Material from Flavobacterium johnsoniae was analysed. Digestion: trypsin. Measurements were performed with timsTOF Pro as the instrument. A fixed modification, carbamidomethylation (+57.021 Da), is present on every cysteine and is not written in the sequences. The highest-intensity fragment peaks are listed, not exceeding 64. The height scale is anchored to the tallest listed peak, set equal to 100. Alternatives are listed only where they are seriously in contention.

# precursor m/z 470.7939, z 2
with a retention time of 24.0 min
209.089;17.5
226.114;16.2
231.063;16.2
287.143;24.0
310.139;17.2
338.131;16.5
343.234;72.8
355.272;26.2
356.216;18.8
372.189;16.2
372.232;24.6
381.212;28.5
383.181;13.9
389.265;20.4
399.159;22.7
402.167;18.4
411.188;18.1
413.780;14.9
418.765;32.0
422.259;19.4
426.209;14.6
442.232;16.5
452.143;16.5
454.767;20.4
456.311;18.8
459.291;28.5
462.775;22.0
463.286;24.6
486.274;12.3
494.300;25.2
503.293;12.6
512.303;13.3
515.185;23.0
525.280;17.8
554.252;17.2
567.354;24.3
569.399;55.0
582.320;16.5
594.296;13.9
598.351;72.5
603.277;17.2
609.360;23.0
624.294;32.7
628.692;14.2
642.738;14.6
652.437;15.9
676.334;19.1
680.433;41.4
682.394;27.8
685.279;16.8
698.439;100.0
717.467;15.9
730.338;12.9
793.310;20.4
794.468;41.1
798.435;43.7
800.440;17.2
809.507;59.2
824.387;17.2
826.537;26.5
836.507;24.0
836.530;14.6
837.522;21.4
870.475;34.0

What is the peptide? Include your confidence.
1) NKELLPVK, probability 99%

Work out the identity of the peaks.
343.234 y3
456.311 y4
569.399 y5
698.439 y6
826.537 y7
413.780 y7^2
372.189 b3
598.351 b5
794.468 b7
680.433 y6-H2O
809.507 y7-NH3
226.114 b2-NH3
356.216 int(ELL)

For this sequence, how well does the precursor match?
Theoretical m/z 470.7949; mass error -2.2 ppm.

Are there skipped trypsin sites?
Yes, 1: after K2.